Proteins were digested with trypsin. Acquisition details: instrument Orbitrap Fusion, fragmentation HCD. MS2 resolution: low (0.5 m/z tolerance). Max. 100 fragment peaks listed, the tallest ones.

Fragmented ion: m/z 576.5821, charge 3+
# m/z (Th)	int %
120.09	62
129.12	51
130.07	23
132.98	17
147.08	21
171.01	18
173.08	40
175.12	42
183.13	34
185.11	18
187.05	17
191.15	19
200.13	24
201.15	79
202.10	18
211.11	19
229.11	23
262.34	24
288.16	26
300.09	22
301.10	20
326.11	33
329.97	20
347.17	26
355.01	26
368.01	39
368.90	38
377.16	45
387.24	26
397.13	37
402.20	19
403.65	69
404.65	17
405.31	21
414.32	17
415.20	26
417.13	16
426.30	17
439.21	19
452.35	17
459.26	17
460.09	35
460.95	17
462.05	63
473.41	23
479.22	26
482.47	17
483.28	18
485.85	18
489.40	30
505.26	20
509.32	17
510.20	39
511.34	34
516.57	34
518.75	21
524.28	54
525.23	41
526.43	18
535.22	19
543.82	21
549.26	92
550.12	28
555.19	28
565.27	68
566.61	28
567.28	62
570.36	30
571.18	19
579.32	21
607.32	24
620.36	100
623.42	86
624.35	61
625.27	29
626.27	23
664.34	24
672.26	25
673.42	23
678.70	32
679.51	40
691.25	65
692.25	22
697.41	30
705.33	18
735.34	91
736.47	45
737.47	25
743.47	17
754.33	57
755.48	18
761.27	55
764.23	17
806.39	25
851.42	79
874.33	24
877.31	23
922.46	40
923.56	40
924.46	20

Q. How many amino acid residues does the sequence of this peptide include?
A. The peptide has 16 residues.

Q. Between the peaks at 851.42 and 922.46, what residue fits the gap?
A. The residue mass of alanine (A) is 71.04, which matches the gap of 71.04.

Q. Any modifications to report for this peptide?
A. Yes, specifically carbamidomethylation on C2 and carbamidomethylation on C9.

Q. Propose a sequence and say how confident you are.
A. LC(cam)ADFQAAC(cam)AAGDMAR
Confidence in the match: confident

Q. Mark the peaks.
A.
120.09  F immonium
175.12  y1+
377.16  y3+
426.30  y8++
439.21  b8++
460.09  b4+
462.05  y9++
549.26  y5+
550.12  y5+ 13C
607.32  b5+
620.36  y6+
691.25  y7+
735.34  b6+
736.47  b6+ 13C
806.39  b7+
851.42  y8+
877.31  b8+
922.46  y9+

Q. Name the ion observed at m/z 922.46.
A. The peak at m/z 922.46 is assigned to y9+, which represents the last 9 residues (ACAAGDMAR), charge 1+.

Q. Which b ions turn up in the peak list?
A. b4, b5, b6, b7 and b8.